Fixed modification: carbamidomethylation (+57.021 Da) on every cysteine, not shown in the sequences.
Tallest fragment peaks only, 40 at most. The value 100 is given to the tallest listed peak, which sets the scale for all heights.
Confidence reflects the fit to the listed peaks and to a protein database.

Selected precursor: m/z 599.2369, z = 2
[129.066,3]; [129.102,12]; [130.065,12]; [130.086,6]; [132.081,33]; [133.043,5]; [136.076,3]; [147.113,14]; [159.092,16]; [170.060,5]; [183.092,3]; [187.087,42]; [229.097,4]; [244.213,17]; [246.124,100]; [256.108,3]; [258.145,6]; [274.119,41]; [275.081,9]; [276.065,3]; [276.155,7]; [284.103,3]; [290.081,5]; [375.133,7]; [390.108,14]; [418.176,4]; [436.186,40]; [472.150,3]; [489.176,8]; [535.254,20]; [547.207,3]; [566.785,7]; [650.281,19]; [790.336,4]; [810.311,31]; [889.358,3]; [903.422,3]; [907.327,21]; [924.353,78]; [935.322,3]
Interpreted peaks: 147.113: y1 +K; 276.155: y2 +E; 436.186: y3 +C; 535.254: y4 +V; 650.281: y5 +D; 810.311: y6 +C; 924.353: y7 +N; 274.119: b2 +SW; 129.102: y1-H2O; 130.086: y1-NH3; 258.145: y2-H2O; 418.176: y3-H2O; 907.327: y7-NH3; 547.207: y8-NH3 2+; 256.108: b2-H2O; 246.124: a2; 275.081: int NC; 276.065: int CD; 290.081: int CE; 375.133: int CDV; 390.108: int NCD; 489.176: int NCDV; 133.043: imm(C(cam)); 159.092: imm(W)
Interpretation: SWNCDVCEK
Confidence: very high, 99%
PTMs: only the fixed ones | Molecular formula: C48H72N14O18S2 | Theoretical neutral mass: 1196.4590 Da | Mass error: +0.2 ppm | Matched intensity: 76% | Bonds covered: 7 of 8 | Species: Entamoeba histolytica | Precursor neutral mass: 1196.459 Da | Order not shown by the fragments: S1-W2

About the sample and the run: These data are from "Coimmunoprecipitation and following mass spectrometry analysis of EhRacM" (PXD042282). Organism(s): Entamoeba histolytica HM-1:IMSS. Conditions of this sample: strain: HM-1:IMSS; material: trophozoites; genotype: empty vector (pEhEx-HA mock); treatment: DSP crosslinking; medium: BIS medium; extract: anti-HA co-immunoprecipitation eluate. The enzyme used for digestion was trypsin. The data come from Orbitrap Fusion Lumos.